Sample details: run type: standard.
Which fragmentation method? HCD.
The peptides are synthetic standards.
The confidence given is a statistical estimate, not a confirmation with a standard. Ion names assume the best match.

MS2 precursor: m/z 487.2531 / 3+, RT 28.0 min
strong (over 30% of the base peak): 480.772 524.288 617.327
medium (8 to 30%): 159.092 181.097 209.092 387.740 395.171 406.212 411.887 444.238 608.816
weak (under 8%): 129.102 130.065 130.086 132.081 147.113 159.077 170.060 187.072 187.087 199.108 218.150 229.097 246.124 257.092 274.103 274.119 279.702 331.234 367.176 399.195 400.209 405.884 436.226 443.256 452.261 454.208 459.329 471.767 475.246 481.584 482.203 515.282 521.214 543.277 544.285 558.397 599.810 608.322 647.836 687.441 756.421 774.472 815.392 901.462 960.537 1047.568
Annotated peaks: y1-H2O at 129.10, y1-NH3 at 130.09, y1 at 147.11, int GE-CO at 159.08, Imm-W at 159.09, int GE at 187.07, a2 at 199.11, b2-H2O at 209.09, y2 at 218.15, int WS-CO at 246.12, int SGE at 274.10, int WS at 274.12, y5++ at 279.70, y3 at 331.23, y7++ at 387.74, b3-H2O at 395.17, y11+++ at 411.89, y8-H2O++ at 443.26, y12+++ at 444.24, y8++ at 452.26, y4 at 459.33, y9-H2O++ at 471.77, y9++ at 480.77, b4-H2O at 482.20, y10-H2O++ at 515.28, y10++ at 524.29, y5 at 558.40, y11-H2O++ at 608.32, y11-NH3++ at 608.82, y11++ at 617.33, y6 at 687.44, y7 at 774.47, y9 at 960.54, y10 at 1047.57
ID: EPWSGESEVKIAK (prob. 99%)
Chemical formula: C65H102N16O22 | Intensity explained: 83% | Backbone bonds with an ion: 12 of 12 | Measured neutral mass: 1458.737 Da | Order taken from the database: none